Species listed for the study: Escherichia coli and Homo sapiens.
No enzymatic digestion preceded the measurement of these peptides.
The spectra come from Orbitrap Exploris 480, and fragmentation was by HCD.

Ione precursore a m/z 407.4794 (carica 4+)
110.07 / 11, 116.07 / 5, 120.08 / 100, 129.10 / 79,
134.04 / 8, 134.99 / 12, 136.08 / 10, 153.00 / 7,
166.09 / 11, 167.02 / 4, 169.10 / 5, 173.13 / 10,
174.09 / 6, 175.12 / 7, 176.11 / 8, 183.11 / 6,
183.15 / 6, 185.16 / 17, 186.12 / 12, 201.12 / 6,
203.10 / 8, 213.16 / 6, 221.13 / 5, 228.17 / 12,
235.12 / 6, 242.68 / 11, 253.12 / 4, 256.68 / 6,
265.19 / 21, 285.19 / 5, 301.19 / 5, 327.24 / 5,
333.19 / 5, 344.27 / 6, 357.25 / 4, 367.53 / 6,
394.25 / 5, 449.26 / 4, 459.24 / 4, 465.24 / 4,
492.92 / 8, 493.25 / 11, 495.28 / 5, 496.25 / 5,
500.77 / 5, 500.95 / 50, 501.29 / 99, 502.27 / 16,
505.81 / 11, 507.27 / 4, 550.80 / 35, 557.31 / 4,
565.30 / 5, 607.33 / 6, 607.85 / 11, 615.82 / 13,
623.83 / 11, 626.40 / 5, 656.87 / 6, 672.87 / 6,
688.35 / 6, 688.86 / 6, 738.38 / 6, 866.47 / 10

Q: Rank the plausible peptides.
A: NSIVLPHKELSRSF
P(correct): 0.99
Lower-ranked matches: n/a

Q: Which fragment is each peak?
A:
Imm-F: 120.08
y9^2: 550.80
y8^2: 502.27
y1: 166.09
Imm-H: 110.07
y7: 866.47
y6: 738.38
y9^3: 367.53
a2: 174.09
y11^2: 656.87
y4: 496.25
y2: 253.12

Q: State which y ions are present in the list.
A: y1, y2, y4, y6, y7, y8, y9 and y11.

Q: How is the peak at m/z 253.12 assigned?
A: m/z 253.12 is assigned as y2, that is, the last 2 residues (SF), charge 1+.

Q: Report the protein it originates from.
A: Mannose-1-phosphate guanylyltransferase regulatory subunit alpha (GMPPA, Q96IJ6, Homo sapiens), residues 401 to 414.

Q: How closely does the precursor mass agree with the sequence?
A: Error -0.3 ppm vs. calculated m/z 407.4795.